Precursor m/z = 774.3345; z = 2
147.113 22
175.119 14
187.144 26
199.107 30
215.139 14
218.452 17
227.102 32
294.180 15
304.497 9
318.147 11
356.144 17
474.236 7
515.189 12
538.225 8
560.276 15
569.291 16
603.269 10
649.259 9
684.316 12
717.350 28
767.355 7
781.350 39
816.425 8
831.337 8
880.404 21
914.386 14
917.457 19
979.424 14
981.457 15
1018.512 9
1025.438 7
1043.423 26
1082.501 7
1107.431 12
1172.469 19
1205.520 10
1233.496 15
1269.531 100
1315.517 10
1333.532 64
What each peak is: y1 +K (147.11), y2 +F (294.18), y5 +SST (569.29), y6 +D (684.32), y9 +EM[Oxidation]M[Oxidation] (1107.43), y11 +PE (1333.53), b2 +LT (215.14), y7-CH4SO (767.36), y8-CH4SO (914.39), y10-CH4SO (1172.47), y11-CH4SO (1269.53), y11-H2O (1315.52), a2 (187.14), int(PEE) (356.14)
Proposed sequence: LTPEEM[Oxidation]M[Oxidation]DSSTFK (confidence 99%)
Mods: oxidation on M6 and oxidation on M7
Molecular formula: C64H102N14O26S2
Calculated monoisotopic mass: 1546.6531 Da
Mass error: +0.9 ppm
Intensity explained: 46%
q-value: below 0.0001
Protein: Nipped-B-like protein (NIPBL, Q6KC79)
Residues: 1188-1200
Species: Homo sapiens
Neutral mass: 1546.654 Da

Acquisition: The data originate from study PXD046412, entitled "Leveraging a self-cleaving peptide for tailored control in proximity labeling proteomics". Organism(s): Homo sapiens. Recorded for this sample: material: cells; extract: streptavidin pull-down of biotinylated proteins. Proteins were cut into peptides with trypsin. Mass spectrometer used: Q Exactive HF. Fragment peaks have been charge-reduced to 1+ wherever their charge could be determined.